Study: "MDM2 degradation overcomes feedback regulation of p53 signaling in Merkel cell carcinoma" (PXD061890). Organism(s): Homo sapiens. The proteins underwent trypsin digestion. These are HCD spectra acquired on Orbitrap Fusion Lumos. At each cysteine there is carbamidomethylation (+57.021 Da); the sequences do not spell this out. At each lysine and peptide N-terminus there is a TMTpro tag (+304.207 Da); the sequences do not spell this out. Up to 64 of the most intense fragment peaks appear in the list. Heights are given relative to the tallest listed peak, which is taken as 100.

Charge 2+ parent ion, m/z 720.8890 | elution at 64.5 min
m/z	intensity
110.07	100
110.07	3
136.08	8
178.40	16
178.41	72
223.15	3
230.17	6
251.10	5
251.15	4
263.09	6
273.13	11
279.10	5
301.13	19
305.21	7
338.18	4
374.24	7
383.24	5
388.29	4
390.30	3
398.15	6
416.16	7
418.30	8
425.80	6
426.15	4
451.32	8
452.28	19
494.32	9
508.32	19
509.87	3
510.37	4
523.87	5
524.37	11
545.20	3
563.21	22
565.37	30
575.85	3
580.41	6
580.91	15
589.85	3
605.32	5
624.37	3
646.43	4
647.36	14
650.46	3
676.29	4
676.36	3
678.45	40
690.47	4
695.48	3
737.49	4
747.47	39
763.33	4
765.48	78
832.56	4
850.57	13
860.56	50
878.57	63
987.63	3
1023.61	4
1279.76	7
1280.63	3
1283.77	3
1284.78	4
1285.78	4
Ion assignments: 263.09 is y2, 426.15 is y3, 563.21 is y4, 676.29 is y5, 763.33 is y6, 452.28 is b1, 565.37 is b2, 678.45 is b3, 765.48 is b4, 878.57 is b5, 508.32 is b6 2+, 589.85 is b7 2+, 647.36 is b8 2+, 545.20 is y4-H2O, 747.47 is b4-H2O, 860.56 is b5-H2O, 650.46 is a3, 737.49 is a4, 850.57 is a5, 223.15 is int LH-CO, 251.10 is int YD-CO, 251.15 is int LH, 273.13 is int HY-CO, 279.10 is int YD, 301.13 is int HY, 338.18 is int SLH, 416.16 is int HYD, 110.07 is imm H, 136.08 is imm Y, 305.21 is tag ion
Peptide matches:
- FLLSLHYDE [99%]
Modified residues: only the fixed ones
Theoretical neutral mass: 1439.7621 Da
Bond coverage: 8 of 8
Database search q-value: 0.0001
Source protein: Protein NPAT (NPAT, Q14207)
Protein's organism: Homo sapiens